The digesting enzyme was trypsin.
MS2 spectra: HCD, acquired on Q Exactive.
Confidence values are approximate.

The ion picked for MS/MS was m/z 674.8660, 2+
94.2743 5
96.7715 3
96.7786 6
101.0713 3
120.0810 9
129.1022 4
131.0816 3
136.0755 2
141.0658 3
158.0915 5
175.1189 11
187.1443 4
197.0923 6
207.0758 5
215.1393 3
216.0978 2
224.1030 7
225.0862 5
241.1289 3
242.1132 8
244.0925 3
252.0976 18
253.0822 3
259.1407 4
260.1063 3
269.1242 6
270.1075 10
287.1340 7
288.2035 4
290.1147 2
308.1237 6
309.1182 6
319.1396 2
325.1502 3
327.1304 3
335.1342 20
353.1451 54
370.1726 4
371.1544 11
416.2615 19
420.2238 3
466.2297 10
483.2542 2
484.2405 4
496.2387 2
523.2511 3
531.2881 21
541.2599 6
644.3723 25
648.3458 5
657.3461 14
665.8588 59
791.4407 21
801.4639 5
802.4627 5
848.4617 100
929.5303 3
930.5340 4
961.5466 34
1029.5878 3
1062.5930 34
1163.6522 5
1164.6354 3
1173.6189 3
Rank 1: (+57.02)-QTTLGFIDQLR - 0.80
Observed mass: 1347.717 Da
Annotated peaks: Imm-Q at 101.0713; Imm-F at 120.0810; a_1 at 158.0915; y_1 at 175.1189; int(TL-CO) at 187.1443; int(TL) at 215.1393; int(DQ-CO) at 216.0978; int(DQ) at 244.0925; a_2 at 259.1407; b_2-H2O at 269.1242; b_2-NH3 at 270.1075; b_2 at 287.1340; y_2 at 288.2035; b_3-H2O at 370.1726; b_3-NH3 at 371.1544; y_3 at 416.2615; b_4-H2O at 483.2542; b_4-NH3 at 484.2405; y_4 at 531.2881; b_5-NH3 at 541.2599; y_5 at 644.3723; parent-H2O(2+) at 665.8588; y_6 at 791.4407; y_7 at 848.4617; y_8 at 961.5466; y_9 at 1062.5930; y_10 at 1163.6522